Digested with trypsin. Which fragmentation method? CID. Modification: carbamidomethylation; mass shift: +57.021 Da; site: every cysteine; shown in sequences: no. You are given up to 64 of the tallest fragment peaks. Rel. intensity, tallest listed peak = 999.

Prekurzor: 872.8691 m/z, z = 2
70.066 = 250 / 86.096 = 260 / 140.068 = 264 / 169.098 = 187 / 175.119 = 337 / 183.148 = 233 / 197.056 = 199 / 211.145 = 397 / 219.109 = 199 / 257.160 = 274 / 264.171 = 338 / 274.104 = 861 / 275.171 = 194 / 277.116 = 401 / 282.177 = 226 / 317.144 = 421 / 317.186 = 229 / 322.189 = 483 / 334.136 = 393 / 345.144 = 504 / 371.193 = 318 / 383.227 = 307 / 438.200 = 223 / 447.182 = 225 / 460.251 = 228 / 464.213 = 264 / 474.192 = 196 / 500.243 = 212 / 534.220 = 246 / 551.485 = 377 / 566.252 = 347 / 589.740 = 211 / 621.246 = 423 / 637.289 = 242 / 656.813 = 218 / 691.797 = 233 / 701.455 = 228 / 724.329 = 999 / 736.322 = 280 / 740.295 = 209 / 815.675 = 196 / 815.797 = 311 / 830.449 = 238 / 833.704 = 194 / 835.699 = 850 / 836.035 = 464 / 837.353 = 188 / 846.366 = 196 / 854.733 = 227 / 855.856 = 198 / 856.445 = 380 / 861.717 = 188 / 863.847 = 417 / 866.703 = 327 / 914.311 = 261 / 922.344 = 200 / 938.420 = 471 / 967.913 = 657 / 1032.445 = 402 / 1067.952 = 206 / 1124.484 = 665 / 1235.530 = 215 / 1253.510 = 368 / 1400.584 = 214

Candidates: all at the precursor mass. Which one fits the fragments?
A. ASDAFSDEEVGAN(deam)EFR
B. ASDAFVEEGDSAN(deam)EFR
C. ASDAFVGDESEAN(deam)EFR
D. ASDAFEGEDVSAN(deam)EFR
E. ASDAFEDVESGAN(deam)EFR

D fits best. b and y ions with a match: 10 for A, 11 for B, 10 for C, 15 for D and 12 for E.

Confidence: highly likely, 90%
Explained peaks: y1 175.119; y2 322.189; y4 566.252; y5 637.289; y6 724.329; y8 938.420; y10 1124.484; y11 1253.510; y12 1400.584; y13(2+) 736.322; y15(2+) 837.353; b3 274.104; b4 345.144; b6 621.246; b9 922.344; y11-18 1235.530; y12-18(2+) 691.797; b5-18 474.192; a4 317.144; precursor-18(2+) 863.847